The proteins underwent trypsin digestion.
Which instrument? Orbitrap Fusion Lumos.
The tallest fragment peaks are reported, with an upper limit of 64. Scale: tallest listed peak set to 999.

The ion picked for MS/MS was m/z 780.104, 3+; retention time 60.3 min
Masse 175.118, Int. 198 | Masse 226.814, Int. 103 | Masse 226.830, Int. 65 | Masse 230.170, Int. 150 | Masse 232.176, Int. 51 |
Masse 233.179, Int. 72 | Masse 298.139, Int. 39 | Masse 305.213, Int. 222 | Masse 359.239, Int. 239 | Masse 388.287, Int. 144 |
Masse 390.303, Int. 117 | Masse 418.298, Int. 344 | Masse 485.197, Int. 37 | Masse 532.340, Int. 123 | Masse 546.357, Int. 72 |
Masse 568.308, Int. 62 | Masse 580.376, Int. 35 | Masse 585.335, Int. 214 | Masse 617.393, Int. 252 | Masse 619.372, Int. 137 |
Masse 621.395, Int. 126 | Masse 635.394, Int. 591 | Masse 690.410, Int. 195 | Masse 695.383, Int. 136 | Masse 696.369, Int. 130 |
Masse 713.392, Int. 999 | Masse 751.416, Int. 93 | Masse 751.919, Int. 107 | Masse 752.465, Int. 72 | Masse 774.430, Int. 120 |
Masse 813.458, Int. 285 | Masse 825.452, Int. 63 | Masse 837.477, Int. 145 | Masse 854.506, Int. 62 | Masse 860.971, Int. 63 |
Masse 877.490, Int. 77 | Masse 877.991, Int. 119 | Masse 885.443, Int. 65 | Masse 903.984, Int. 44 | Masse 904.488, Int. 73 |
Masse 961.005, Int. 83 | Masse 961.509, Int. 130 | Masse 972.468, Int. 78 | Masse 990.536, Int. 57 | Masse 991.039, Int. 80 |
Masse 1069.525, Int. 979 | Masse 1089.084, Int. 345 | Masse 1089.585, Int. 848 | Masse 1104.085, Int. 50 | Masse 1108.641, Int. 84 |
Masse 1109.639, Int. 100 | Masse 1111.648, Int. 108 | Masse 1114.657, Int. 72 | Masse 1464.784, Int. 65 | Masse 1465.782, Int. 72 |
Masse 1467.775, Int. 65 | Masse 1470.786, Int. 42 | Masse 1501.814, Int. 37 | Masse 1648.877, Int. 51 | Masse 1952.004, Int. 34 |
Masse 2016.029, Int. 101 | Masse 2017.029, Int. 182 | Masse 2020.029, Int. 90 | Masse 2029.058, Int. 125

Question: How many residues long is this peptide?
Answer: 16 residues long.

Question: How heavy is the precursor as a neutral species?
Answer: Evaluating 3 × (m/z − 1.00728) gives 2337.290 Da.

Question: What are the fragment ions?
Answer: 175.118 [y1], 298.139 [internal PEA], 305.213 [cleaved tag], 359.239 [y3], 390.303 [a1], 418.298 [b1], 485.197 [internal PSGDQ], 532.340 [b2], 568.308 [y5-NH3], 580.376 [internal FK[TMTpro]], 585.335 [y5], 617.393 [internal K[TMTpro]PS], 619.372 [b3], 635.394 [b6++], 690.410 [b4], 695.383 [y6-H2O], 696.369 [y6-NH3], 713.392 [y6], 751.416 [y11++], 751.919 [y11++ M+1], 774.430 [prec-NH3+++], 813.458 [b10++], 837.477 [b5], 877.490 [b11++], 877.991 [b11++ M+1], 885.443 [y8], 903.984 [y14++], 904.488 [y14++ M+1], 961.005 [y15++], 961.509 [y15++ M+1], 972.468 [y9], 990.536 [b13++], 991.039 [b13++ M+1], 1069.525 [y10], 1501.814 [y11]

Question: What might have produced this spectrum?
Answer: [TMTpro]-LNSAFK[TMTpro]PSGDQPEAIR
P(correct): 99%

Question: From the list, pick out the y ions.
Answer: y1, y3, y5, y6, y8, y9, y10, y11, y14 and y15.

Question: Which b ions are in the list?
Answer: b1, b2, b3, b4, b5, b6, b10, b11 and b13.

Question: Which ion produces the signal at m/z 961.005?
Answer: The peak at m/z 961.005 is the ion y15++, which here means the last 15 residues (NSAFKPSGDQPEAIR), charge 2+.